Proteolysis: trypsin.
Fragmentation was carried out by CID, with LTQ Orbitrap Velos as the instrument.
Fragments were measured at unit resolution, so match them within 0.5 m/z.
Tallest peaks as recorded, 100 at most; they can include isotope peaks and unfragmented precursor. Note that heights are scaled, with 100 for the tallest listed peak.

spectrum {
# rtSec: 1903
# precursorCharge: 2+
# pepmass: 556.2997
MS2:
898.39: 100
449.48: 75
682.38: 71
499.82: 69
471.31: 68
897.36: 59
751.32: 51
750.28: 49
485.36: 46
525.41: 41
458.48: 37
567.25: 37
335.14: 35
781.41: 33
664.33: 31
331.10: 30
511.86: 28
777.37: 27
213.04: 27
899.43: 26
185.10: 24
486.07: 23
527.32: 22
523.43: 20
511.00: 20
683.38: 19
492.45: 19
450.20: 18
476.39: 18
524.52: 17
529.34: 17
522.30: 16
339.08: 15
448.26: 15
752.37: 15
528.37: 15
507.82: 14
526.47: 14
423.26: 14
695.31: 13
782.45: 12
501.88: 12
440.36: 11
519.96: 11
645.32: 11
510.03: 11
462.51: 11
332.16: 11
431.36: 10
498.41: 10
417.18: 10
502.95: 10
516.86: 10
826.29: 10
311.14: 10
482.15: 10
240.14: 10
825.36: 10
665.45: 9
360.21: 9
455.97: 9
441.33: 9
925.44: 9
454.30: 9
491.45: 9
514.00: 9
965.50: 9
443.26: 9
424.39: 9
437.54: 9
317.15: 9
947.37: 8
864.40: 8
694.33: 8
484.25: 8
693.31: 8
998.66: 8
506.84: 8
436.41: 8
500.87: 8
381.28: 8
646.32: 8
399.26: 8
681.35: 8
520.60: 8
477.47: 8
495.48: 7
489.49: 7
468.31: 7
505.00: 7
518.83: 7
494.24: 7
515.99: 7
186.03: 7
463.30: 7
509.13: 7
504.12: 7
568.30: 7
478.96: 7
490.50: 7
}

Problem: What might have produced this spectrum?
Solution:
1) LGC(+57.02)VHPISTK: firm

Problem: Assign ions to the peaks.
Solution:
* 317.15 = y3-H2O
* 331.10 = b3
* 335.14 = y3
* 448.26 = y4
* 471.31 = y8^2+
* 499.82 = y9^2+
* 527.32 = y5-H2O
* 567.25 = b5
* 568.30 = b5 isotope
* 664.33 = b6
* 665.45 = b6 isotope
* 682.38 = y6
* 683.38 = y6 isotope
* 777.37 = b7
* 781.41 = y7
* 782.45 = y7 isotope
* 864.40 = b8
* 965.50 = b9

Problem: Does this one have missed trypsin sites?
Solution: There are none.

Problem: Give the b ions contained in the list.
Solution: b3, b5, b6, b7, b8 and b9.

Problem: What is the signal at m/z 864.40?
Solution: m/z 864.40 is labelled b8, which refers to the first 8 residues (LGCVHPIS), charge 1+.

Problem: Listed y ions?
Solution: y3, y4, y6, y7, y8 and y9.